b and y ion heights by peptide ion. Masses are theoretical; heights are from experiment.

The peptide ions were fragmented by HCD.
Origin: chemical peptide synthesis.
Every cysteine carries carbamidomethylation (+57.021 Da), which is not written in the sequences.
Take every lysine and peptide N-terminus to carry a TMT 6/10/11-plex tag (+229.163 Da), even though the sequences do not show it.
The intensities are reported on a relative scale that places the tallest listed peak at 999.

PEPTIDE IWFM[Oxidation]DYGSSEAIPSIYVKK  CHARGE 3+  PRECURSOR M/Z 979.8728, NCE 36
343.254	230	b1
367.270	20	y2++
376.276	130	y1
416.805	30	y3++
498.336	80	y4++
529.334	150	b2
554.878	50	y5++
598.394	20	y6++
646.921	859	y7++
676.402	140	b3
703.463	80	y8++
733.534	180	y2
738.981	30	y9++
803.503	20	y10++
823.437	80	b4
832.602	110	y3
847.019	20	y11++
890.535	10	y12++
919.045	20	y13++
938.464	240	b5
995.665	220	y4
1000.577	30	y14++
1058.091	10	y15++
1101.528	90	b6
1108.749	50	y5
1158.549	90	b7
1195.781	80	y6
1245.581	70	b8
1292.834	999	y7
1332.613	20	b9
1405.918	40	y8
1461.656	50	b10
1476.955	20	y9
1532.693	80	b11
1605.998	10	y10
1645.777	40	b12

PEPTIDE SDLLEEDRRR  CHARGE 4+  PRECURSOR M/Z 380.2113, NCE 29
163.112	130	y3+++
166.114	10	y2++
175.119	140	y1
201.454	10	y4+++
244.164	100	y3++
244.468	10	y5+++
287.483	20	y6+++
301.678	30	y4++
317.202	60	b1
325.177	50	y7+++
362.872	10	y8+++
366.199	50	y5++
430.720	270	y6++
432.229	999	b2
487.262	120	y7++
545.313	400	b3
658.397	30	b4
1031.509	20	b7

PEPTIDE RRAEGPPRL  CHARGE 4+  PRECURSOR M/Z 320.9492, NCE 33
132.102	32	y1
181.462	170	b2+++
193.639	21	b1++
205.141	53	b3+++
241.658	42	y4++
248.156	510	b4+++
267.163	680	b5+++
271.690	42	b2++
288.203	106	y2
299.514	361	b6+++
307.208	42	b3++
331.865	32	b7+++
371.730	266	b4++
385.256	999	y3
400.240	255	b5++
448.767	53	b6++
482.309	128	y4
497.293	64	b7++
539.330	128	y5
668.373	21	y6
739.410	11	y7

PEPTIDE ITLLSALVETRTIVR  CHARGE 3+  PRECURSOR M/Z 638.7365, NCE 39
175.119	999	y1
274.187	50	y2
322.714	30	y5++
343.254	330	b1
373.238	500	y6++
387.271	70	y3
444.302	230	b2
487.293	60	y8++
488.319	130	y4
543.835	20	y9++
557.386	400	b3
579.354	30	y10++
622.870	70	y11++
670.470	270	b4
679.412	140	y12++
713.945	90	b11++
735.954	90	y13++
745.468	80	y6
757.502	300	b5
764.469	140	b12++
786.478	330	y14++
821.011	160	b13++
828.539	400	b6
870.545	150	b14++
874.510	40	y7
941.623	200	b7
973.579	50	y8
1040.692	50	b8
1086.663	30	y9
1157.700	30	y10
1169.734	50	b9
1244.732	70	y11

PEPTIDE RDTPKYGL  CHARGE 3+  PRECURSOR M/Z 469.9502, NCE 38
132.102	242	y1
189.123	242	y2
193.639	151	b1++
251.153	999	b2++
301.677	121	b3++
352.187	91	y3
386.271	242	b1
403.752	91	y5++
501.298	182	b2
528.832	272	b5++
602.346	121	b3
610.364	91	b6++
638.874	61	b7++
699.399	121	b4
709.445	91	y4
806.497	242	y5
907.545	121	y6

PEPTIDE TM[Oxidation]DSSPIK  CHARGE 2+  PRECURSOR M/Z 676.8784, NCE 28
331.218	220	b1
376.276	509	y1
478.253	60	b2
586.413	410	y3
593.280	839	b3
673.445	160	y4
680.312	100	b4
760.477	999	y5
767.344	190	b5
875.504	70	y6
977.481	160	b7
1022.539	70	y7